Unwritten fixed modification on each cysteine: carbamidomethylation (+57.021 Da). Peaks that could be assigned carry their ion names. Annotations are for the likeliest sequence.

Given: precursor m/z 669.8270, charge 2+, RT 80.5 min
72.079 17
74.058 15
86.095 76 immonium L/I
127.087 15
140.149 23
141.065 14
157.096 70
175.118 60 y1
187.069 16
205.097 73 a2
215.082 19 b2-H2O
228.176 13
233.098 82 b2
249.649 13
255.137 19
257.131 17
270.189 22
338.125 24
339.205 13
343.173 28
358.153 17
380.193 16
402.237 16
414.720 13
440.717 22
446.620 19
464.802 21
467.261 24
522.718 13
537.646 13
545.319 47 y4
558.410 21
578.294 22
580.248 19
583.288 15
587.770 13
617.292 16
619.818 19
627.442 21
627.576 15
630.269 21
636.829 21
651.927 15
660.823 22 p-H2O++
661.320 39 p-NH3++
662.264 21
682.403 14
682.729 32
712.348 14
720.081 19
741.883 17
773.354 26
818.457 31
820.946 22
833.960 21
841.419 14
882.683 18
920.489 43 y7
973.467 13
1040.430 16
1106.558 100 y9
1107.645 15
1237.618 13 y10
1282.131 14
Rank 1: TMGEDLFWAIR
Certainty: 0.99
Alternative assignments: n/a
Chemical formula: C61H91N15O17S | Calculated mass: 1337.6438 Da | Precursor error: -3.3 ppm | Share of listed intensity explained: 36% | Cleavages seen: 5 of 10 | Precursor neutral mass: 1337.639 Da | Residues the ladder does not order: G3-E4, D5-F7, W8-I10

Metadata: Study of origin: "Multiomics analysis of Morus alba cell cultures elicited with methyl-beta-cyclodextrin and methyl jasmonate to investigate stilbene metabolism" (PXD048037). Species: Morus alba. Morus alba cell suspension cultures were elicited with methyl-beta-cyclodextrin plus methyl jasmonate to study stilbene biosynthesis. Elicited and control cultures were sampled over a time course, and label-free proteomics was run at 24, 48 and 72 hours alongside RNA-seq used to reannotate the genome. Cleaved with trypsin. Data were collected with CID fragmentation on 6550 iFunnel Q-TOF LC/MS.